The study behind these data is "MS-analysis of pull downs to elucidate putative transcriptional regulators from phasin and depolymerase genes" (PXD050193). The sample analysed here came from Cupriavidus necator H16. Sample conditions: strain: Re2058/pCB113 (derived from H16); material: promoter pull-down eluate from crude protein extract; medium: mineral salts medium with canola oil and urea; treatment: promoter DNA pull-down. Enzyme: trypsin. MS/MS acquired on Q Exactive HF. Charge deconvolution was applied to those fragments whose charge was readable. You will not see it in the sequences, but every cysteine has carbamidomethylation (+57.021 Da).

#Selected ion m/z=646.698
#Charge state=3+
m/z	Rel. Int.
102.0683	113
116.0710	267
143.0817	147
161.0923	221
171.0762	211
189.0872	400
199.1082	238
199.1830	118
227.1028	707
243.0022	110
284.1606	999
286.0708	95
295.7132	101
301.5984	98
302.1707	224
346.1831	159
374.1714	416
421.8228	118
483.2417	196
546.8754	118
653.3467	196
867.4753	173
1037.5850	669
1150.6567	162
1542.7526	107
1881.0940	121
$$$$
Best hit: STILPEFIGLTIAVHNGR
ID confidence: 90%
Calculated mass: 1937.0734 Da; Intensity explained: 74%; Cleavages seen: 7 of 17; Protein: Small ribosomal subunit protein uS19 (rpsS, Q0K623); Protein positions: 38-55; Species: Cupriavidus necator; Neutral mass: 1937.072 Da; Residues whose order the peaks leave open: S1-T2, L4-I8, G9-L10, T11-I12, A13-V14, N16-R18
Fragment annotation: a2 at 161.0923; b2-H2O at 171.0762; b2 at 189.0872; internal-PE-CO at 199.1082; internal-PE at 227.1028; b3-H2O at 284.1606; b3 at 302.1707; y3 at 346.1831; internal-PEF at 374.1714; y4 at 483.2417; y6 at 653.3467; y8 at 867.4753; y10 at 1037.5850